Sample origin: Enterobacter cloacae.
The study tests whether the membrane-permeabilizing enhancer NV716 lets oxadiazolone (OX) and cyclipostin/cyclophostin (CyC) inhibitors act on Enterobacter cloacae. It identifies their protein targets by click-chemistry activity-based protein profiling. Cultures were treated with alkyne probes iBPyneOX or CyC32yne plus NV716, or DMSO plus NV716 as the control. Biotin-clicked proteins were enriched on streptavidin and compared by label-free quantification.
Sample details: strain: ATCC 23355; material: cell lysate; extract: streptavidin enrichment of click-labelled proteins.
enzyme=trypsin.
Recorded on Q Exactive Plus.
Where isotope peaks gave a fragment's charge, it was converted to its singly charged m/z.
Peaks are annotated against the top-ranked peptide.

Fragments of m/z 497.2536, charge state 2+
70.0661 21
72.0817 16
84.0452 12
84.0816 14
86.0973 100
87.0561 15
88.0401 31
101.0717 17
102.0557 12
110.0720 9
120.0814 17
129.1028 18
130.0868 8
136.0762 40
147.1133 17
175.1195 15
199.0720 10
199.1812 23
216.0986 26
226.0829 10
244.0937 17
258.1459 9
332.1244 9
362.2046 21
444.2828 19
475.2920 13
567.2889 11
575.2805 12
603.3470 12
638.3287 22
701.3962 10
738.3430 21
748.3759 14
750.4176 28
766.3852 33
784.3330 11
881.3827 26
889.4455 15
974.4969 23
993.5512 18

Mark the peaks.
mz,ion
147.1133,y1 +K
362.2046,y3 +SQ
475.2920,y4 +L
603.3470,y5 +Q
750.4176,y6 +F
244.0937,b2 +NE
129.1028,y1-H2O
130.0868,y1-NH3
258.1459,y2-NH3
226.0829,b2-H2O
87.0561,a1
216.0986,a2
84.0452,E-H2O immonium
84.0816,K-NH3 immonium
86.0973,L/I immonium
101.0717,Q immonium
102.0557,E immonium
120.0814,F immonium

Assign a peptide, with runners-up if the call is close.
  NEFQLSQK | very high

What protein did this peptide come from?
DNA-binding protein (TUM16652_35800, A0ABD0BU86), residues 78 to 85; number of other genes with the same peptide: 1.

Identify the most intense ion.
m/z 86.0973 = L/I immonium; the immonium ion of leucine or isoleucine.

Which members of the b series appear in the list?
b2.